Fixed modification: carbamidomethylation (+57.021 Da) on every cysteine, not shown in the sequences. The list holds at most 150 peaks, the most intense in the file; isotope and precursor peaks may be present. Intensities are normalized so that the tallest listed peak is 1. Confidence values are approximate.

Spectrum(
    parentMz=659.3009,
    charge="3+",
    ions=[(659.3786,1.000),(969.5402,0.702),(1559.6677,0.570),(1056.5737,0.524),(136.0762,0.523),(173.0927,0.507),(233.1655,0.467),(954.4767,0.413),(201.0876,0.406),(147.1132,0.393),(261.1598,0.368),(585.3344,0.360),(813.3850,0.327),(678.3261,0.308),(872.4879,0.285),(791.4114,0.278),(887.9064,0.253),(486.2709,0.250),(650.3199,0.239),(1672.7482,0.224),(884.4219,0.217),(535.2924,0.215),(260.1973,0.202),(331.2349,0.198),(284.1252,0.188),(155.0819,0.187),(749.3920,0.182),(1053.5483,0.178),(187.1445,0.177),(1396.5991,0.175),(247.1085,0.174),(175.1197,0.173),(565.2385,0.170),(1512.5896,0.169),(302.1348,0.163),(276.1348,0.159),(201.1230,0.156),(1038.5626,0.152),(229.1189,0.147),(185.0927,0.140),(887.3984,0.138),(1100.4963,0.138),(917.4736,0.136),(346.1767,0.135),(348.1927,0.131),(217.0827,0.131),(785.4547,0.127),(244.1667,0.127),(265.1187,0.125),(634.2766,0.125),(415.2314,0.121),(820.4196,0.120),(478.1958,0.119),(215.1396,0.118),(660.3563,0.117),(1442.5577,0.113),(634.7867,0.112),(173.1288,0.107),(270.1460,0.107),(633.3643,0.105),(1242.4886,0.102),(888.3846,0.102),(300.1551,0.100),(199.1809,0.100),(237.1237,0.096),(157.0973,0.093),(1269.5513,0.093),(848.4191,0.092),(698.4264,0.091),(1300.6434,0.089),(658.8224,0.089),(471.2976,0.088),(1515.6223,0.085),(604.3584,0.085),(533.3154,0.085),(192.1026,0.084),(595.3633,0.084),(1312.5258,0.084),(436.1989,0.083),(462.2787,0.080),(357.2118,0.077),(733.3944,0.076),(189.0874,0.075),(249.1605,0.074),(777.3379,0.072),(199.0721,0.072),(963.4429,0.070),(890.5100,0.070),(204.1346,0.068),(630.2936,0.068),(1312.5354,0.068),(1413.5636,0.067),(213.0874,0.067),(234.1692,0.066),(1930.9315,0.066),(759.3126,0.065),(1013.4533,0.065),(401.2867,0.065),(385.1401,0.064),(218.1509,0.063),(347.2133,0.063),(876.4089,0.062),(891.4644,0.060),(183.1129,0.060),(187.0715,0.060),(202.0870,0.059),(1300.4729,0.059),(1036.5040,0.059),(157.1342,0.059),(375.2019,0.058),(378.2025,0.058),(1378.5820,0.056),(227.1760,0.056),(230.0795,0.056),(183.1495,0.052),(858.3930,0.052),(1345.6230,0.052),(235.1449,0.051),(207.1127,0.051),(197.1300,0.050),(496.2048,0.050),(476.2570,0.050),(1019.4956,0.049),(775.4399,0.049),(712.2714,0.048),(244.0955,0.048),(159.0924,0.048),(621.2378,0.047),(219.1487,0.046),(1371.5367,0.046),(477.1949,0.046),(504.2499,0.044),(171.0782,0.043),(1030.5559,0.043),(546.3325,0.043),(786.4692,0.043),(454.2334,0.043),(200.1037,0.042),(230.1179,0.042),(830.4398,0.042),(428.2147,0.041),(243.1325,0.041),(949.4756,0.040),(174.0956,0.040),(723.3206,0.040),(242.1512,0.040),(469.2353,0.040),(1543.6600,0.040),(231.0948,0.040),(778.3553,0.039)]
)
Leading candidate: AGFVEGDTVSEAYDGM[Oxidation]IAK
Estimated probability: 0.99
Modified residues: oxidation on M16; Chemical formula: C85H130N20O32S; Theoretical neutral mass: 1974.8881 Da; Precursor error: -3.6 ppm; Share of listed intensity explained: 16%; Bond coverage: 13 of 18; Order taken from the database: A1-F3, G6-T8, G15-M16
Peaks accounted for: y1 = 147.1132; y2 = 218.1509; y3 = 331.2349; y5 = 535.2924; y6 = 650.3199; y7 = 813.3850; y8 = 884.4219; y10 = 1100.4963; b3 = 276.1348; b4 = 375.2019; b5 = 504.2499; b8 = 777.3379; b9 = 876.4089; b10 = 963.4429; y2-NH3 = 201.1230; y5-CH4SO = 471.2976; y8-CH4SO = 820.4196; y10-CH4SO = 1036.5040; a9 = 848.4191; Y immonium = 136.0762

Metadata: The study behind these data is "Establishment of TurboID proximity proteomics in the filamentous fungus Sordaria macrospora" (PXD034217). This sample is of Sordaria macrospora origin. The study establishes TurboID-based proximity labeling (BioID) in the filamentous fungus Sordaria macrospora, using the STRIPAK complex interactor SCI1 as bait. Four biological replicates of a deletion strain complemented with SCI1-TurboID and four of a control strain expressing free TurboID were biotin-boosted, and biotinylated proteins were affinity-enriched and quantified label-free. Conditions of this sample: material: mycelium; medium: Sordaria Westergaard's medium with 50 nM biotin and 40 mg/L arginine; time: 4 days growth; treatment: biotin boost 10 µM, 30 min; extract: biotin affinity purification (Strep-Tactin). Digestion enzyme: trypsin. Measurements were performed with Q Exactive HF as the instrument. The peak lists were processed by MaxQuant, which moves fragments of known charge to their 1+ m/z.